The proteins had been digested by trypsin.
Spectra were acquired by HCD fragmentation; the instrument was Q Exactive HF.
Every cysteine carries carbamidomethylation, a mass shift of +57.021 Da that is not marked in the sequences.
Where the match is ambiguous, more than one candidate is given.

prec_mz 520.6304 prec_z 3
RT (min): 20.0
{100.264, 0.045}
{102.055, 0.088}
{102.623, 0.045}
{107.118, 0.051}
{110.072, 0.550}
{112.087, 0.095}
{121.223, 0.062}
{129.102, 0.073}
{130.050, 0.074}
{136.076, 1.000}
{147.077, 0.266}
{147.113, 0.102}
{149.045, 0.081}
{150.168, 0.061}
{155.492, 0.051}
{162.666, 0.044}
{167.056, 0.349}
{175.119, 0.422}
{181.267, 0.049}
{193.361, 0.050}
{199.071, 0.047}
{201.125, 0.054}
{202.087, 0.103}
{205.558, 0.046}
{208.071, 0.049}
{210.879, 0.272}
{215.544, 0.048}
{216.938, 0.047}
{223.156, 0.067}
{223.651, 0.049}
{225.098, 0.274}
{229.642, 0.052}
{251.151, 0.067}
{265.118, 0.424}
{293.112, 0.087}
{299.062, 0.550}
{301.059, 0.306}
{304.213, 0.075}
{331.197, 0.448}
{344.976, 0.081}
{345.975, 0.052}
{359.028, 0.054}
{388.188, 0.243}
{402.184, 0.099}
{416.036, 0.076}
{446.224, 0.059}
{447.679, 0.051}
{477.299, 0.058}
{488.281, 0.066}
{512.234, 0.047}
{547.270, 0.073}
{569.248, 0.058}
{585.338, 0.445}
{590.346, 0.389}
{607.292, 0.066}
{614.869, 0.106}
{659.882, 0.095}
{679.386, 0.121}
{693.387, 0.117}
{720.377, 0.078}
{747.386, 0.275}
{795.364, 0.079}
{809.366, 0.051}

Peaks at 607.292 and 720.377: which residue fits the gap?
The gap is 113.085, which matches leucine or isoleucine (L/I), residue mass 113.084.

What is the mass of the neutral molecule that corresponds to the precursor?
The m/z less the proton mass (1.00728), all multiplied by 3, is 1558.869 Da.

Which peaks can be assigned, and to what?
y1 +R 175.12
y4 +ALE 488.28
y5 +P 585.34
y8++ +LVR 477.30
y10++ +PE 590.35
b2 +SH 225.10
b5 +RPE 607.29
b6 +L 720.38
b12++ 693.39
y11-NH3++ 659.88
immonium E 102.06
immonium H 110.07
immonium R-NH3 112.09

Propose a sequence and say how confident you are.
{"SHRPELVRPALER": "confident, 99%"}

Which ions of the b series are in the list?
b2, b5, b6 and b12.

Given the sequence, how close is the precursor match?
Calculation gives m/z 520.6303, hence an error of +0.1 ppm.

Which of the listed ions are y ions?
y1, y4, y5, y8 and y10.